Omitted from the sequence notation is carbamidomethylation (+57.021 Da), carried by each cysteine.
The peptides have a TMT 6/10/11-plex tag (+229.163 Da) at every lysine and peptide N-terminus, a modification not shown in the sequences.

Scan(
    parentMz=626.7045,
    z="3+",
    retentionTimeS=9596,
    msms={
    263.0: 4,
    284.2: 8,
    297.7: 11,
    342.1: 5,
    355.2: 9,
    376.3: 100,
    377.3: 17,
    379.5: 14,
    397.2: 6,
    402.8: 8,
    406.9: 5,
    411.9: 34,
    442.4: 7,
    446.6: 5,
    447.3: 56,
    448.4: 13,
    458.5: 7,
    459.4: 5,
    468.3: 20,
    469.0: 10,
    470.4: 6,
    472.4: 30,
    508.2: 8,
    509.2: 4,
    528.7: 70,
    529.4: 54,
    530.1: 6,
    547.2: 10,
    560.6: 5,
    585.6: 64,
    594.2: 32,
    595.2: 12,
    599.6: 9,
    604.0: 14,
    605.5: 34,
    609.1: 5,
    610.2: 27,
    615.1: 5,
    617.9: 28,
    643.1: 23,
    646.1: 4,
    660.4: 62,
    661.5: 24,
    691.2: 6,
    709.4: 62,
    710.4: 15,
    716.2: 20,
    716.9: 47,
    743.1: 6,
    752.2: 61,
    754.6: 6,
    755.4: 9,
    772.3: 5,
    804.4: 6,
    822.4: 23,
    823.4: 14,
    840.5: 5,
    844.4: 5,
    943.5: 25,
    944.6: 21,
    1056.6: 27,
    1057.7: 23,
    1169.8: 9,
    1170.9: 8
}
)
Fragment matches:
m/z 376.3: y1
m/z 447.3: y2
m/z 594.2: y3
m/z 297.7: y3²⁺
m/z 709.4: y4
m/z 355.2: y4²⁺
m/z 822.4: y5
m/z 411.9: y5²⁺
m/z 468.3: y6²⁺
m/z 610.2: y8²⁺
m/z 660.4: b4
m/z 943.5: b6
m/z 472.4: b6²⁺
m/z 1056.6: b7
m/z 528.7: b7²⁺
m/z 1169.8: b8
m/z 585.6: b8²⁺
m/z 643.1: b9²⁺
m/z 716.9: b10²⁺
m/z 752.2: b11²⁺
m/z 804.4: y5-H2O
m/z 448.4: y2+i
m/z 595.2: y3+i
m/z 661.5: b4+i
m/z 710.4: y4+i
m/z 823.4: y5+i
m/z 1170.9: b8+i
Plausible peptides: {"FVALPWLLDM[Oxidation]AK": "very strong"}
Modifications: oxidation on M10
Theoretical neutral mass: 1877.0891 Da
Backbone bonds with an ion: 7 of 11
Order not shown by the fragments: F1-L4, P5-W6

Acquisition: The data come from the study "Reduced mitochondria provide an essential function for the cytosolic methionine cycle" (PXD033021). The sample was prepared from Paratrimastix pyriformis. Experimental condition: material: cells; tmt channels: differential centrifugation subcellular fractions (LOPIT). Digestion protease: trypsin. The instrument was Orbitrap Fusion, and the fragmentation method was CID. Fragment tolerance: 0.5 m/z.